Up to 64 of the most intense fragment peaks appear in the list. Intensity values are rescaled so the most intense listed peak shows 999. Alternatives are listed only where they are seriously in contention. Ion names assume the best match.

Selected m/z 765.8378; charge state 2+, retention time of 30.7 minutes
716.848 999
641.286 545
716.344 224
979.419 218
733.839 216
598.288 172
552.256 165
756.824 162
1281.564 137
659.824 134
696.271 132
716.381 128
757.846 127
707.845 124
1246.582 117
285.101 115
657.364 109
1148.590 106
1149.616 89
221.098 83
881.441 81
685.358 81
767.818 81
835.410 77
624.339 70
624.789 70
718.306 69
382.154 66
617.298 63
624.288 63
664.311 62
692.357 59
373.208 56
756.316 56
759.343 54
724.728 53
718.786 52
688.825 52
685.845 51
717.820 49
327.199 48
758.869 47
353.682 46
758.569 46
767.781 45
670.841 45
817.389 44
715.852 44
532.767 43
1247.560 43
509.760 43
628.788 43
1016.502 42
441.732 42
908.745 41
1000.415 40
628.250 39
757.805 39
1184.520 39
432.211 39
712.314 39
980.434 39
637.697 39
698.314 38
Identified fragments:
696.271  y5
979.419  y8
1246.582  y11
285.101  b2
382.154  b3
552.256  b5
835.410  b8
598.288  y5-H3PO4
881.441  y8-H3PO4
716.848  parent-H3PO4^2
733.839  parent-CH4SO^2
Peptide: M(ox)HPGLPSVPT(ph)QDR - probable
Mods: oxidation on M1 and phosphorylation on T10
Calculated mass: 1529.6698 Da
Share of listed intensity explained: 37%
Bonds covered: 4 of 12
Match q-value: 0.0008
Organism: Homo sapiens

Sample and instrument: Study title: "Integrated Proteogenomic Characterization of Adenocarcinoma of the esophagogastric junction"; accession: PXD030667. The sample was obtained from Homo sapiens. The proteins were cleaved with trypsin. Spectra from autoflex.